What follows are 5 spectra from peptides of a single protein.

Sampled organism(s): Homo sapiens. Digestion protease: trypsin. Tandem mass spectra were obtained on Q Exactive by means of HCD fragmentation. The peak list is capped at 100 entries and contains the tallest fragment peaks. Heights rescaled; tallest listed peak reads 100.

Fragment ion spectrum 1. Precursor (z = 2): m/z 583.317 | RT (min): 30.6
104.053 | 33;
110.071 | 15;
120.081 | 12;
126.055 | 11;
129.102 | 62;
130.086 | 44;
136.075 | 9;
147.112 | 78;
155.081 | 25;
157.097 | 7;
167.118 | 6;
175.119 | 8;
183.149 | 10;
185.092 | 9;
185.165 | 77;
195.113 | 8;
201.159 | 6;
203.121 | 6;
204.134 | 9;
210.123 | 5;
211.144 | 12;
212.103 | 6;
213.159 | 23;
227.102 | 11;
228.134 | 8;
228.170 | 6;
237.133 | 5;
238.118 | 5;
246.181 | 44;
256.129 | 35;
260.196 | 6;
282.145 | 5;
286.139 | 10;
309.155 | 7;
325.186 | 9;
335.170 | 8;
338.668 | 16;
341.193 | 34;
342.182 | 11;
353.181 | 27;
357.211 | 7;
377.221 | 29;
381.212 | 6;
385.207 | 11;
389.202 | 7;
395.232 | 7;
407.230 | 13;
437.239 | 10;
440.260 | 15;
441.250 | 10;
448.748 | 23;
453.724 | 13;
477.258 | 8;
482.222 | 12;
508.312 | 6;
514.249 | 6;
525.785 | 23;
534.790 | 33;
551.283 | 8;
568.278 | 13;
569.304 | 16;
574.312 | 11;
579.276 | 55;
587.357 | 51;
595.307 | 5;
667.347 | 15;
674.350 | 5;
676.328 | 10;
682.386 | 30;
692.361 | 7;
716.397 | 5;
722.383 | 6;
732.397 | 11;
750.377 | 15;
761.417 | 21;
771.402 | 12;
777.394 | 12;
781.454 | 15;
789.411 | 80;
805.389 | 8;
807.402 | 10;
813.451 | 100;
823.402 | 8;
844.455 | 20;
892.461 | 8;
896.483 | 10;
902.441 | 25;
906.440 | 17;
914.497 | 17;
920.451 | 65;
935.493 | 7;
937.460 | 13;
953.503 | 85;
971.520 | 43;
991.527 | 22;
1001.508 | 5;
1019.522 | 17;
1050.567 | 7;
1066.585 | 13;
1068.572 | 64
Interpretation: PPGTPEPIMVK - 0.99
Assignments:
| m/z | ion |
|---|---|
| 813.45 | y7 |
| 953.50 | y9-H2O |
| 789.41 | b8 |
| 147.11 | y1 |
| 920.45 | b9 |
| 1068.57 | y10 |
| 129.10 | y1-H2O |
| 579.28 | b6 |
| 587.36 | y5 |
| 246.18 | y2 |
| 130.09 | y1-NH3 |
| 971.52 | y9 |
| 256.13 | int PGT |
| 534.79 | y10^2+ |
| 104.05 | Imm-M |
| 377.22 | y3 |
| 353.18 | b4 |
| 902.44 | b9-H2O |
| 155.08 | int PG |
| 525.79 | y10-H2O^2+ |
| 448.75 | y8-H2O^2+ |
| 991.53 | a10 |
| 761.42 | a8 |
| 1019.52 | b10 |
| 914.50 | y8 |
| 667.35 | int PEPIMV |
| 407.23 | y7^2+ |
| 568.28 | int PEPIM |
| 482.22 | int PGTPE |
| 211.14 | int PI |
| 771.40 | b8-H2O |
| 342.18 | int PIM |
| 574.31 | parent-H2O^2+ |
| 227.10 | int PE |
| 896.48 | y8-H2O |
| 676.33 | b7 |
| 437.24 | int PEPI |
| 183.15 | int PI-CO |
| 441.25 | int PIMV |
| 325.19 | a4 |
| 477.26 | y9-H2O^2+ |
| 195.11 | b2 |
| 335.17 | b4-H2O |
| 892.46 | a9 |
| 551.28 | a6 |
| 1050.57 | y10-H2O |
| 167.12 | a2 |
| 228.17 | y2-H2O |
| 716.40 | y6 |
| 1001.51 | b10-H2O |
| 238.12 | int PGT-H2O |

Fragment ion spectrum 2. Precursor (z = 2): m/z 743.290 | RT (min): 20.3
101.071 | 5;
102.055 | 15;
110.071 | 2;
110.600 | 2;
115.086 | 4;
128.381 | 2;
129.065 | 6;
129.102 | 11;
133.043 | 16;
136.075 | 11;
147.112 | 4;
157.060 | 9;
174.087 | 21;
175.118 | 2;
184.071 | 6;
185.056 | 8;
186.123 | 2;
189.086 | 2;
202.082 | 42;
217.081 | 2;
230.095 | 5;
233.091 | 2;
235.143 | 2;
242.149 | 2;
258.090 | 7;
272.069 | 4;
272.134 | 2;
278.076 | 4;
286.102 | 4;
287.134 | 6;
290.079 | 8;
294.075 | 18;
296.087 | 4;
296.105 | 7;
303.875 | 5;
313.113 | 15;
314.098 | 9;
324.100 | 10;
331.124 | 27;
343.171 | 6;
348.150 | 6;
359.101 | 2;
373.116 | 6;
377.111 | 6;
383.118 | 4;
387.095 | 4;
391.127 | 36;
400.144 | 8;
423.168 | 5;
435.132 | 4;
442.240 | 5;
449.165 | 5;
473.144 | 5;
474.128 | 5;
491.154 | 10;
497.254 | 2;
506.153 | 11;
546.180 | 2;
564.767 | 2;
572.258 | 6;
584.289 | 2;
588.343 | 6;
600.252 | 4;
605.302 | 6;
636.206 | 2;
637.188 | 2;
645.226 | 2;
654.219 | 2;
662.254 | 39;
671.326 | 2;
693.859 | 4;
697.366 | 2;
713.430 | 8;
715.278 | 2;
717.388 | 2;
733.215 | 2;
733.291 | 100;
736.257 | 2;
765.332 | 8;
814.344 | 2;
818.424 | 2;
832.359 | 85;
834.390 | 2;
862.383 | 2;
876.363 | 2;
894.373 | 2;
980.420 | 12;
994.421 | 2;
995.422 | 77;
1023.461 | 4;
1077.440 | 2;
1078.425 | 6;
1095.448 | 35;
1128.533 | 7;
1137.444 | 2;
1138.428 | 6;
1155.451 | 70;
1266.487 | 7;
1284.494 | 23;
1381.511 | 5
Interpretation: NSEC[Carbamidomethyl]YVARDPC[Carbamidomethyl]D - 0.99
Assignments:
| m/z | ion |
|---|---|
| 733.29 | y6 |
| 832.36 | y7 |
| 995.42 | y8 |
| 1155.45 | y9 |
| 202.08 | b2 |
| 662.25 | y5 |
| 391.13 | y3 |
| 1095.45 | b9 |
| 331.12 | b3 |
| 1284.49 | y10 |
| 174.09 | a2 |
| 294.08 | y2 |
| 133.04 | Imm-C(cam) |
| 313.11 | b3-H2O |
| 102.06 | Imm-E |
| 980.42 | b8 |
| 136.08 | Imm-Y |
| 506.15 | y4 |
| 491.15 | b4 |
| 324.10 | int C[Carbamidomethyl]Y |
| 314.10 | b3-NH3 |
| 290.08 | int EC[Carbamidomethyl] |
| 185.06 | b2-NH3 |
| 258.09 | int PC[Carbamidomethyl] |
| 1266.49 | y10-H2O |
| 296.11 | int C[Carbamidomethyl]Y-CO |
| 184.07 | b2-H2O |
| 343.17 | int ARD |
| 377.11 | int SEC[Carbamidomethyl] |
| 1138.43 | y9-NH3 |
| 373.12 | y3-H2O |
| 1078.43 | b9-NH3 |
| 442.24 | int VARD |
| 474.13 | b4-NH3 |
| 423.17 | int C[Carbamidomethyl]YV |
| 230.10 | int PC[Carbamidomethyl]-CO |
| 473.14 | b4-H2O |
| 272.07 | int EC[Carbamidomethyl]-H2O |
| 189.09 | int SE-CO |
| 645.23 | y5-NH3 |
| 814.34 | y7-H2O |
| 654.22 | b5 |
| 359.10 | int SEC[Carbamidomethyl]-H2O |
| 272.13 | int RD |
| 637.19 | b5-NH3 |
| 736.26 | b6-NH3 |
| 1137.44 | y9-H2O |
| 715.28 | y6-H2O |
| 1077.44 | b9-H2O |
| 217.08 | int SE |
| 636.21 | b5-H2O |

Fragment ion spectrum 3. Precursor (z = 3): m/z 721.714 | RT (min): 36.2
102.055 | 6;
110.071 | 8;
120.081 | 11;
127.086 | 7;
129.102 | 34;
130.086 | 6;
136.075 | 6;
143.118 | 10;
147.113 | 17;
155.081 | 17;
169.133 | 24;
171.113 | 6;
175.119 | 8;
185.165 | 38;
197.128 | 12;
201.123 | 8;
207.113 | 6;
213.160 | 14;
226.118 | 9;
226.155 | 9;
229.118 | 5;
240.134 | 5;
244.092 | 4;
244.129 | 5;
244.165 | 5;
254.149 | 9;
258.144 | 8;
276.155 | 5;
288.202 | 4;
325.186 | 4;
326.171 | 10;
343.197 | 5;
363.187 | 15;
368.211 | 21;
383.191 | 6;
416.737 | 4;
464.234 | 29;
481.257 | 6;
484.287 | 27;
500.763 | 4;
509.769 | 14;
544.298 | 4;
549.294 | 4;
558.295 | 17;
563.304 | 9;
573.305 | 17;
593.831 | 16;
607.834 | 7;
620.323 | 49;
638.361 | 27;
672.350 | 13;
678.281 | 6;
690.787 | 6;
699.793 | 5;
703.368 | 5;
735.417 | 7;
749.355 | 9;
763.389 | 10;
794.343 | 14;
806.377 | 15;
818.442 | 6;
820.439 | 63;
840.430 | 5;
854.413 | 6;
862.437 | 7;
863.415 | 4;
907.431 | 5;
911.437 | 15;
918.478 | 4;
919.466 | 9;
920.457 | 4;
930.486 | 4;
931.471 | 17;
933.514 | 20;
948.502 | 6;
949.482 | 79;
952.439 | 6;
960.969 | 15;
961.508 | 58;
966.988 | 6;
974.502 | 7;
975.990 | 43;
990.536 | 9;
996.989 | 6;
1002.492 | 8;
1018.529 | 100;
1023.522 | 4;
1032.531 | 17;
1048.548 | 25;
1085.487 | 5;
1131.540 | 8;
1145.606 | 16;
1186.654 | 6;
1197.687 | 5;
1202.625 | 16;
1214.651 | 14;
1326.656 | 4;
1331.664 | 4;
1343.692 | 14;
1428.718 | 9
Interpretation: VLDRPGPPEGPVQ[Deamidated]VTGVTSEK - 0.99
Assignments:
| m/z | ion |
|---|---|
| 1018.53 | b10 |
| 949.48 | y9 |
| 820.44 | y8 |
| 961.51 | b9 |
| 620.32 | y6 |
| 975.99 | y19^2+ |
| 185.17 | a2 |
| 129.10 | y1-H2O |
| 464.23 | y4 |
| 484.29 | b4 |
| 638.36 | b6 |
| 1048.55 | y10 |
| 169.13 | int PV-CO |
| 368.21 | b7^2+ |
| 933.51 | a9 |
| 155.08 | int PG |
| 558.30 | b11^2+ |
| 931.47 | y9-H2O |
| 573.31 | y11^2+ |
| 1032.53 | y20^2+ |
| 147.11 | y1 |
| 1145.61 | y11 |
| 1202.63 | y12 |
| 363.19 | y3 |
| 1214.65 | b12 |
| 213.16 | b2 |
| 1343.69 | b13 |
| 509.77 | b10^2+ |
| 672.35 | b13^2+ |
| 197.13 | int PV |
| 763.39 | y15^2+ |
| 326.17 | int PVQ[Deamidated] |
| 990.54 | a10 |
| 254.15 | int GPV |
| 563.30 | y5 |
| 1428.72 | y14 |
| 258.14 | y2-H2O |
| 201.12 | int VT |
| 607.83 | b12^2+ |
| 127.09 | int PG-CO |
| 735.42 | b7 |
| 383.19 | int EGPV |
| 130.09 | y1-NH3 |
| 1186.65 | a12 |
| 966.99 | y19-H2O^2+ |
| 102.06 | Imm-E |
| 481.26 | b9^2+ |
| 229.12 | int LD |
| 840.43 | y17^2+ |
| 276.16 | y2 |
| 500.76 | b10-H2O^2+ |
| 1331.66 | y13 |
| 1326.66 | b13-NH3 |
| 918.48 | y18^2+ |
| 1023.52 | y20-H2O^2+ |
| 549.29 | b11-H2O^2+ |
| 416.74 | b8^2+ |

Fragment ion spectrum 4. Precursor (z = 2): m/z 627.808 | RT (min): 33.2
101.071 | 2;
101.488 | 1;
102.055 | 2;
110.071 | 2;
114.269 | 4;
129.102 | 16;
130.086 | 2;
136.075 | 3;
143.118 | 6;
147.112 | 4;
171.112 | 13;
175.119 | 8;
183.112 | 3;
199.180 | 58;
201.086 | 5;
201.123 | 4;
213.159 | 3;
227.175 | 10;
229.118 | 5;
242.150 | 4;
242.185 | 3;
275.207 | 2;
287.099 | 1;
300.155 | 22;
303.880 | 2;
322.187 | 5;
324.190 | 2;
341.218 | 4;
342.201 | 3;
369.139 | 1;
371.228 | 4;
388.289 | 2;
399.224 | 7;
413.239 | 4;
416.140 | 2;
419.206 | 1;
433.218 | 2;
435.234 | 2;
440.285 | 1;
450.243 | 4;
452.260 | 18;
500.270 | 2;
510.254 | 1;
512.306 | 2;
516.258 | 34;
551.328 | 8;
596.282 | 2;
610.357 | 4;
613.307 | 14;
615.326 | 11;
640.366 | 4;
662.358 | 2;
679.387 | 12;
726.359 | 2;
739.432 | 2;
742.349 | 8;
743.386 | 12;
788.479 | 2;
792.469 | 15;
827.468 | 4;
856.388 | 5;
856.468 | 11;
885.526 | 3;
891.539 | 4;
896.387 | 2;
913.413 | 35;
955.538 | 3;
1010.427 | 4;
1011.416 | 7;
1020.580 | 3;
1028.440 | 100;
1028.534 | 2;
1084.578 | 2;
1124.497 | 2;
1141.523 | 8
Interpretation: LIN[Deamidated]GNEYQFR - 0.99
Assignments:
| m/z | ion |
|---|---|
| 1028.44 | y8 |
| 199.18 | a2 |
| 913.41 | y7 |
| 613.31 | y4 |
| 227.18 | b2 |
| 742.35 | y5 |
| 1141.52 | y9 |
| 175.12 | y1 |
| 1011.42 | y8-NH3 |
| 399.22 | b4 |
| 229.12 | int IN[Deamidated] |
| 856.39 | y6 |
| 322.19 | y2 |
| 1010.43 | y8-H2O |
| 371.23 | a4 |
| 450.24 | y3 |
| 201.12 | int IN[Deamidated]-CO |
| 342.20 | b3 |
| 136.08 | Imm-Y |
| 102.06 | Imm-E |
| 896.39 | y7-NH3 |
| 433.22 | y3-NH3 |
| 101.07 | Imm-Q |
| 324.19 | b3-H2O |
| 416.14 | int N[Deamidated]GNE |
| 596.28 | y4-NH3 |
| 1124.50 | y9-NH3 |
| 287.10 | int N[Deamidated]GN |

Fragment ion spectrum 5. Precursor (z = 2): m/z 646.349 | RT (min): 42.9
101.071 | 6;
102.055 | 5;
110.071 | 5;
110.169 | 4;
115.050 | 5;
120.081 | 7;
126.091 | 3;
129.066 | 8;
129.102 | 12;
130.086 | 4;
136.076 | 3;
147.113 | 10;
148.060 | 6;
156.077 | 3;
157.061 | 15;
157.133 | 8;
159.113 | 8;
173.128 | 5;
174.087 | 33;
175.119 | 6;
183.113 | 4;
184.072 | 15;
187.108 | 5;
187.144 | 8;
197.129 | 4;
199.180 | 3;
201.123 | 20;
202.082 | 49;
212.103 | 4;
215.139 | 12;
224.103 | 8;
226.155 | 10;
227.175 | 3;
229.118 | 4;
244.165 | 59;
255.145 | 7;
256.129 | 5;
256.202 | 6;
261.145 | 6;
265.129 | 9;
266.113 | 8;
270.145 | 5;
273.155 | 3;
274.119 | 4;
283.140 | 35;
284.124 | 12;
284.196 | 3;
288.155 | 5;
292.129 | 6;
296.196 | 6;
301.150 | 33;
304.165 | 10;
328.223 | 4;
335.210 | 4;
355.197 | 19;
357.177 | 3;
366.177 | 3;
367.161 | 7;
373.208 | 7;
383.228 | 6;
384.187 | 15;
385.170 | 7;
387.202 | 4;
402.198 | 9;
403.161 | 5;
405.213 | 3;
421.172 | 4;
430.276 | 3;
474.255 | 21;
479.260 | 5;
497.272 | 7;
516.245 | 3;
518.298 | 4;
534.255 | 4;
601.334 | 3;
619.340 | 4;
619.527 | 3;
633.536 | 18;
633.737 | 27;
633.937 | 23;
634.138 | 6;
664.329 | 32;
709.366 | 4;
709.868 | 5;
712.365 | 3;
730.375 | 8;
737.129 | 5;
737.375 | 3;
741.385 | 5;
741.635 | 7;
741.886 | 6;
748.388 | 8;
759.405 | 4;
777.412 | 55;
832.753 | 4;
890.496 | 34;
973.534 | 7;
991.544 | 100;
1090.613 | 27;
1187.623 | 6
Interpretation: NSVTLIW[Trp->Kynurenin]TEPK - 0.90
Assignments:
| m/z | ion |
|---|---|
| 991.54 | y8 |
| 244.17 | y2 |
| 777.41 | y6 |
| 202.08 | b2 |
| 283.14 | b3-H2O |
| 890.50 | y7 |
| 174.09 | a2 |
| 301.15 | b3 |
| 664.33 | y5 |
| 1090.61 | y9 |
| 474.26 | y4 |
| 201.12 | int VT |
| 355.20 | y3-H2O |
| 384.19 | b4-H2O |
| 184.07 | b2-H2O |
| 129.10 | y1-H2O |
| 284.12 | b3-NH3 |
| 215.14 | int TL |
| 226.16 | y2-H2O |
| 304.17 | int IW[Trp->Kynurenin] |
| 147.11 | y1 |
| 402.20 | b4 |
| 159.11 | int SV-CO |
| 187.14 | int TL-CO |
| 373.21 | y3 |
| 385.17 | b4-NH3 |
| 497.27 | b5-H2O |
| 973.53 | y8-H2O |
| 292.13 | int W[Trp->Kynurenin]T |
| 270.15 | int SVT-H2O |
| 187.11 | int SV |
| 288.16 | int SVT |
| 403.16 | int W[Trp->Kynurenin]TE-H2O |
| 102.06 | Imm-E |
| 173.13 | int VT-CO |
| 421.17 | int W[Trp->Kynurenin]TE |
| 183.11 | int VT-H2O |
| 518.30 | int TLIW[Trp->Kynurenin] |
| 759.41 | y6-H2O |
| 197.13 | int TL-H2O |
| 130.09 | y1-NH3 |
| 328.22 | int TLI |
| 534.26 | int IW[Trp->Kynurenin]TE |
| 387.20 | int IW[Trp->Kynurenin]T-H2O |
| 274.12 | int W[Trp->Kynurenin]T-H2O |
| 273.16 | a3 |
| 405.21 | int IW[Trp->Kynurenin]T |
| 199.18 | int LI-CO |
| 227.18 | int LI |

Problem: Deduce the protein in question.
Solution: Titin (TTN, Q8WZ42).